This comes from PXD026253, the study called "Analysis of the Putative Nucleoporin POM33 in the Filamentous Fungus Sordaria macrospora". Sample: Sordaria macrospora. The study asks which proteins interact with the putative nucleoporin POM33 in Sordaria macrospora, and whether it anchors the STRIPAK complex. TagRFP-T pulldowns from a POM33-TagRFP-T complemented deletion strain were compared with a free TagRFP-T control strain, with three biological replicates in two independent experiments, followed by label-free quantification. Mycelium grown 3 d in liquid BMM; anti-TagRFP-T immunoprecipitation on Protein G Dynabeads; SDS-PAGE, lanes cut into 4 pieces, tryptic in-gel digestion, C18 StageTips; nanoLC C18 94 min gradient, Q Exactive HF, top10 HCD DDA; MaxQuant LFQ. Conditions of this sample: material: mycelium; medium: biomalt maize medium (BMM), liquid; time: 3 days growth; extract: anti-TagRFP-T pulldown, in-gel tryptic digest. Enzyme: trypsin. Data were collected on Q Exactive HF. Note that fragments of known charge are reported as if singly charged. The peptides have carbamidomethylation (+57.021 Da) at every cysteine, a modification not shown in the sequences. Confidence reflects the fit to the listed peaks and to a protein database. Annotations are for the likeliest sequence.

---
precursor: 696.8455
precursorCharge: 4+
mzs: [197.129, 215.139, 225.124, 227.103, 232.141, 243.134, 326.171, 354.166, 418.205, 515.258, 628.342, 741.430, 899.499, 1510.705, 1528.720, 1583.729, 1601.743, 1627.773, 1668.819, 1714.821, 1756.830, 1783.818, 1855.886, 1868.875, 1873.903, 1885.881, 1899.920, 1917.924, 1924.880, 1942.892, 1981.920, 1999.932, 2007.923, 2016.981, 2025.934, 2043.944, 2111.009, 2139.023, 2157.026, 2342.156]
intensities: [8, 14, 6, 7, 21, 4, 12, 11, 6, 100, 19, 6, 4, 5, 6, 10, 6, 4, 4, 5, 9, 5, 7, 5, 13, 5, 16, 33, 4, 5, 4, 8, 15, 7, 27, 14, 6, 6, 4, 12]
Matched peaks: 232.141 is y2 +GR; 418.205 is y4 +AD; 515.258 is y5 +P; 628.342 is y6 +I; 741.430 is y7 +I; 899.499 is y9 +GT; 1917.924 is y18; 2016.981 is y19 +V; 2342.156 is y22 +PEV; 243.134 is b2 +EI; 1528.720 is b14; 1756.830 is b16 +VE; 1885.881 is b17 +E; 1942.892 is b18 +G; 2043.944 is b19 +T; 2157.026 is b20 +I; 1899.920 is y18-H2O; 225.124 is b2-H2O; 354.166 is b3-H2O; 1510.705 is b14-H2O; 1924.880 is b18-H2O; 2025.934 is b19-H2O; 2139.023 is b20-H2O; 215.139 is a2; 197.129 is internal-VP; 227.103 is internal-PE; 326.171 is internal-PEV
First choice: EIEAPEVVPGDILQVEEGTIIPADGR with a calcium ion in place of two protons (+37.947 Da); the site is not settled
Probability correct: 0.90
Runners-up: none found
Protein match: Plasma membrane ATPase (SMACR_02399, A0A8S8ZI81)
Organism: Sordaria macrospora